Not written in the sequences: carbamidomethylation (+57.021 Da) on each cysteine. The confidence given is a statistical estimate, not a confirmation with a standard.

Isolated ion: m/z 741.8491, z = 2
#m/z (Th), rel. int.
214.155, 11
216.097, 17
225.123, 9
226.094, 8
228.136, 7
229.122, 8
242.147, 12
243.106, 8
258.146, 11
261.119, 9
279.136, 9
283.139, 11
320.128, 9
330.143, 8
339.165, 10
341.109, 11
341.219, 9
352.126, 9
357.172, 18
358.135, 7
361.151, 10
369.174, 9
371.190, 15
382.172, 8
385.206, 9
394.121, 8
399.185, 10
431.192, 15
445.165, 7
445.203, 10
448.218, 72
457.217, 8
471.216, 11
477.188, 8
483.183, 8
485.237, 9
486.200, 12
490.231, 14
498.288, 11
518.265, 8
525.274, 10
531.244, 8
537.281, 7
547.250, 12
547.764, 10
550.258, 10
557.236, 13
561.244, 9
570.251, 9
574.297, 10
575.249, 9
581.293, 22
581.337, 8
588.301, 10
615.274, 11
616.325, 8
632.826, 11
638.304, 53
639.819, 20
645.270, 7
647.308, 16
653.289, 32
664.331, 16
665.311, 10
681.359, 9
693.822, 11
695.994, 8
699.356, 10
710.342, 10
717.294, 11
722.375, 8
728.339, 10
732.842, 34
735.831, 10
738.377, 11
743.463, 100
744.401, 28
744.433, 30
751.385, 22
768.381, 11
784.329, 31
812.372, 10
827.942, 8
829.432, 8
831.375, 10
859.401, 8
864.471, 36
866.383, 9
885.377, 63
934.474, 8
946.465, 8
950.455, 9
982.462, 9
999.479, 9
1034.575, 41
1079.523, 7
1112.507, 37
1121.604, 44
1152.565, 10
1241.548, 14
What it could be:
#1 QLENLTMYEGER (99%)
PTMs: none
Error: +1.1 ppm
Intensity explained: 21%
Bond coverage: 7 of 11
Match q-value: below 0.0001
What each peak is: {"490.231": "y4", "653.289": "y5", "784.329": "y6", "885.377": "y7", "1112.507": "y9", "1241.548": "y10", "242.147": "b2", "371.190": "b3", "485.237": "b4", "699.356": "b6", "225.123": "b2-NH3", "581.293": "b5-NH3", "681.359": "b6-H2O", "214.155": "a2", "732.842": "prec-H2O^2"}

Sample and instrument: The sample comes from Arabidopsis thaliana. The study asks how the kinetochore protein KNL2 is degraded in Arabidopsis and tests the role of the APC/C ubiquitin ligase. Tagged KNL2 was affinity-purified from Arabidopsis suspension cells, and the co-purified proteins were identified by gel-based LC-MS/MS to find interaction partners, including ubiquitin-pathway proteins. Proteolysis: trypsin. The experiment used maXis as its mass spectrometer.